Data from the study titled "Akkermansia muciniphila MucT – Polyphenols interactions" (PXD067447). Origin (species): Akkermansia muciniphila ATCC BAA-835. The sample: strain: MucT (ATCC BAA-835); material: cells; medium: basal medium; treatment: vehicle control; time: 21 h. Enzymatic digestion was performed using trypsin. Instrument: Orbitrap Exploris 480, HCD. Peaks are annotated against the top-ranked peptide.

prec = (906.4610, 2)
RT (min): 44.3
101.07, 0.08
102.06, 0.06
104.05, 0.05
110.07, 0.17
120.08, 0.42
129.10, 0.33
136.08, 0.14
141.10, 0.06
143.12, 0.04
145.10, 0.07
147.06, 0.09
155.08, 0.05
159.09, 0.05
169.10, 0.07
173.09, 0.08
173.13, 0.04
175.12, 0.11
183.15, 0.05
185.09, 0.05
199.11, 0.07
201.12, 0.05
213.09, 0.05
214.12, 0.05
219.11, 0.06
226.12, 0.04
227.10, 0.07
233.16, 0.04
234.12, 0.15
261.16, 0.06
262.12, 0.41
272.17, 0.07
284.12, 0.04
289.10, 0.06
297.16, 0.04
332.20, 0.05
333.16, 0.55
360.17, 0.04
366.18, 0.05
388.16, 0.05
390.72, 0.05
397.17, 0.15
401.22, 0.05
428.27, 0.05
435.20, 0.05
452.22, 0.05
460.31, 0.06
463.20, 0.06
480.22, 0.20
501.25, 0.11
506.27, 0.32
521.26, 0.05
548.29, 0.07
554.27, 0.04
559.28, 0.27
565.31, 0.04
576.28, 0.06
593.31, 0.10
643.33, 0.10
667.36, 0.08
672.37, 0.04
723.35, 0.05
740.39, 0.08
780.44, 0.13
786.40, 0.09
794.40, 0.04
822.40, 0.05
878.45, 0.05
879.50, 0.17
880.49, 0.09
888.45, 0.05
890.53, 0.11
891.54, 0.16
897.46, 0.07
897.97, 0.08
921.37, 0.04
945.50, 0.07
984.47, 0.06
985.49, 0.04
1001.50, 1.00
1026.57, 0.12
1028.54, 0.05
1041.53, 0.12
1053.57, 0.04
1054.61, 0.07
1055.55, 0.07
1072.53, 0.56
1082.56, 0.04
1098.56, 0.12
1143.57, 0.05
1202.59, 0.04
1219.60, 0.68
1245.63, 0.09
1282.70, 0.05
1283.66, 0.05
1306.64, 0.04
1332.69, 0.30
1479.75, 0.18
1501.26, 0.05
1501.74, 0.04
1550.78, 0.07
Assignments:
175.12: y1 +R
506.27: y4 +PSF
643.33: y5 +H
1001.50: y8 +PNF
501.25: y8^2
1072.53: y9 +A
1219.60: y10 +F
1332.69: y11 +L
1479.75: y12 +F
1550.78: y13 +A
262.12: b2 +NF
333.16: b3 +A
480.22: b4 +F
593.31: b5 +L
1306.64: b11
984.47: y8-17
463.20: b4-17
576.28: b5-17
723.35: b6-17
234.12: a2
897.46: precursor-18^2
141.10: internal AP-28
169.10: internal AP
185.09: internal PS
219.11: internal FA
233.16: internal FL-28
261.16: internal FL
332.20: internal AFL
366.18: internal FAF
110.07: Imm-H
120.08: Imm-F
Leading candidate: NFAFLFAPNFHPSFR [good]
PTMs: none | Explained intensity: 55% | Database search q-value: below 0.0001 | Source protein: Anthranilate phosphoribosyltransferase (trpD, B2ULG6) | Residues: 345-359 | Residues the ladder does not order: N1-F2, P8-F10, P12-F14